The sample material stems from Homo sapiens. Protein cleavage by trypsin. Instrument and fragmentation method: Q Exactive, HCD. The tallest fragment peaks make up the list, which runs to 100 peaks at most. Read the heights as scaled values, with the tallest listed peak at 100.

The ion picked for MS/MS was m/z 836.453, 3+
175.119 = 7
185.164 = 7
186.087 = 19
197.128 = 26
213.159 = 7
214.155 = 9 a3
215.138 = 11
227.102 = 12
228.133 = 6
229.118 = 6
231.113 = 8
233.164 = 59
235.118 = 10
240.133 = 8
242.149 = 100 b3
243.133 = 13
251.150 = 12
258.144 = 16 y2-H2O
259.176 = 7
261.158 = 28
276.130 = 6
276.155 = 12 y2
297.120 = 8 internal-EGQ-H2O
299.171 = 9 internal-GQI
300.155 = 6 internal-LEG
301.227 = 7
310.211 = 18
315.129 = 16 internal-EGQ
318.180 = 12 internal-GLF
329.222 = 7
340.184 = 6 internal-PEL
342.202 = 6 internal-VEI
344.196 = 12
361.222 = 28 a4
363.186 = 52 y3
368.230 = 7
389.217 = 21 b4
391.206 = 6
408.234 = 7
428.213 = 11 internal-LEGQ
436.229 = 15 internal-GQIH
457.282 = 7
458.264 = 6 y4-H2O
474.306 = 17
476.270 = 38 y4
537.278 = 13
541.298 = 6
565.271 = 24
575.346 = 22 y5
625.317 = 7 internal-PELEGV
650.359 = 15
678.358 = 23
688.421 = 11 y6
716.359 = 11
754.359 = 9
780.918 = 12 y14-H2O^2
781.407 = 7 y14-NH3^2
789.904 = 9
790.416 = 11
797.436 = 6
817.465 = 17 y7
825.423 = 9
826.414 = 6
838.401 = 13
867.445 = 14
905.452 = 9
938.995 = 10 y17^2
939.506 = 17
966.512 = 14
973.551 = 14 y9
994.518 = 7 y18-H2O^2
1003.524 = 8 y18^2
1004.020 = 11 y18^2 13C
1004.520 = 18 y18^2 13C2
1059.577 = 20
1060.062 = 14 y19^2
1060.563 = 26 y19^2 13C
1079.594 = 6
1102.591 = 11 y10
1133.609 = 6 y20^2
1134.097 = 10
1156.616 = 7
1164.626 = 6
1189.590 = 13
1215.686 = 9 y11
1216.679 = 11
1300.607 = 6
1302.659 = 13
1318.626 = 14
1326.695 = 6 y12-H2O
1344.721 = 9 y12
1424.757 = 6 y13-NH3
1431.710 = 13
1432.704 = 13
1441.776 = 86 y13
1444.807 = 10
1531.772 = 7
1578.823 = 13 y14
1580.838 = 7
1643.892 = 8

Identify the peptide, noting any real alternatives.
AGLFLEGQIHPELEGVEIVISEK [0.99]

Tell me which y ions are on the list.
y2, y3, y4, y5, y6, y7, y9, y10, y11, y12, y13, y14, y17, y18, y19 and y20.

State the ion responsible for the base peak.
For m/z 242.149, the assignment is b3: the first 3 residues (AGL), charge 1+.

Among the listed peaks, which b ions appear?
b3 and b4.

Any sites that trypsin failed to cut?
Zero missed sites.